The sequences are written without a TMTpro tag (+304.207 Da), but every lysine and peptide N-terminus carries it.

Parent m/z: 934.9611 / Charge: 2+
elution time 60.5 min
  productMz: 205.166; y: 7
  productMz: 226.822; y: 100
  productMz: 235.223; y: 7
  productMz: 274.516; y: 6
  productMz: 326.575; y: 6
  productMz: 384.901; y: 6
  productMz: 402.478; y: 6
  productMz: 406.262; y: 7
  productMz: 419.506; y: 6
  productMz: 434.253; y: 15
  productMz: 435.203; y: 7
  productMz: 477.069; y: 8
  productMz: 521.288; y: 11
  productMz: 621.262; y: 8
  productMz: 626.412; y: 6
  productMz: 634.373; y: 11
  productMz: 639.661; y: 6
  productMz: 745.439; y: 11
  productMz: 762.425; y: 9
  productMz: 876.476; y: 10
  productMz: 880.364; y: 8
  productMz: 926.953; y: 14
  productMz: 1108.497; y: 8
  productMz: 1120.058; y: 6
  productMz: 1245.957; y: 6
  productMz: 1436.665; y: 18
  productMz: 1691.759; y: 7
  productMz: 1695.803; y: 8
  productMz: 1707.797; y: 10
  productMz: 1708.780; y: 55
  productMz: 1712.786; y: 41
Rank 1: ESLQNIQMGEMER
Reliability: confident
Mods: only the fixed ones
Elemental formula: C70[13C]7H130N20[15N]2O27S2
Monoisotopic mass: 1867.9093 Da
Bonds covered: 8 of 12
Protein match: Uncharacterized protein (Bd1260, Q6MNJ3)
Protein's organism: Bdellovibrio bacteriovorus
Observed mass: 1867.908 Da
Order not shown by the fragments: Q7-M8, G9-E10, M11-R13
Peak assignments: y3 = 435.203 | y5 = 621.262 | y7 = 880.364 | b1 = 434.253 | b2 = 521.288 | b3 = 634.373 | b4 = 762.425 | b5 = 876.476 | a1 = 406.262

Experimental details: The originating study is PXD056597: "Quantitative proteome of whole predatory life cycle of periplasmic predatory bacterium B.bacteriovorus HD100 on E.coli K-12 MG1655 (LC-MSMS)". Source organism: Bdellovibrio bacteriovorus HD100. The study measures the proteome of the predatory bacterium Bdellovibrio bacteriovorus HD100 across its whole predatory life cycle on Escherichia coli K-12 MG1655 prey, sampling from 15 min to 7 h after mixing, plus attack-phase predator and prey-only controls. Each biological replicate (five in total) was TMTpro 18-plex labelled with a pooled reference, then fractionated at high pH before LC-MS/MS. The sample: strain: HD100 and K-12 MG1655; material: cell pellet; genotype: wild type; medium: Ca/HEPES buffer. Peptides were generated by digestion with trypsin. MS instrument: Orbitrap Fusion Lumos.